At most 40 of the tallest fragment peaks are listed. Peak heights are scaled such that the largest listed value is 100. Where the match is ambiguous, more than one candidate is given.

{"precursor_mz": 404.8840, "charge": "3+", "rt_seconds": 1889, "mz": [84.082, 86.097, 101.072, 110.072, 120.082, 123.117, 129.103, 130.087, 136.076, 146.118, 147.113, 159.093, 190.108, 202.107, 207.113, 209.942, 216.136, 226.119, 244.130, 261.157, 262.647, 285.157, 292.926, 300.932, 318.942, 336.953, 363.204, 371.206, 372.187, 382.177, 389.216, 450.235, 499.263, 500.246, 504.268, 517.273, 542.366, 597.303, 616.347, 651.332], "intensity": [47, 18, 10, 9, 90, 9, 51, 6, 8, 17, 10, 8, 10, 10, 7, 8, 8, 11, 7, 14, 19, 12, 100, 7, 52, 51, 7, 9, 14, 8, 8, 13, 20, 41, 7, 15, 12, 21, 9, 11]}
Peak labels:
y1 +K: 147.113
y2 +N: 261.157
y3 +Q: 389.216
y4 +Q: 517.273
y5 +V: 616.347
y8++ +SFF: 499.263
b2 +SK: 216.136
b4 +SF: 450.235
b5 +F: 597.303
y1-H2O: 129.103
y1-NH3: 130.087
y2-NH3: 244.130
y3-H2O: 371.206
y3-NH3: 372.187
y4-NH3: 500.246
b3-H2O: 285.157
int(KSF): 363.204
int(SFF): 382.177
imm(K-NH3): 84.082
imm(Q): 101.072
imm(F): 120.082
Best candidate: SKSFFVQQNK
Probability: 0.99
Mods: none | Chemical formula: C55H85N15O16 | Calculated monoisotopic mass: 1211.6299 Da | Precursor mass error: +0.2 ppm | From protein: Large ribosomal subunit protein bL32c (rpl32, P61847) | Location: 43-52 | Species: Arabidopsis thaliana | Measured neutral mass: 1211.630 Da | Specificity: one end was not made by the enzyme | Residues whose order the peaks leave open: S1-K2, S3-F4

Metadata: Sample species: Arabidopsis thaliana. Untargeted peptidome profiling of salicylic acid-treated Arabidopsis thaliana wild-type leaves to identify endogenous peptides, including the PR1-derived cytokine CAPE9. Sample conditions: material: Leaf; genotype: wild type; treatment: salicylic acid. Peptides were generated by digestion with trypsin. The spectra were recorded on Q Exactive HF.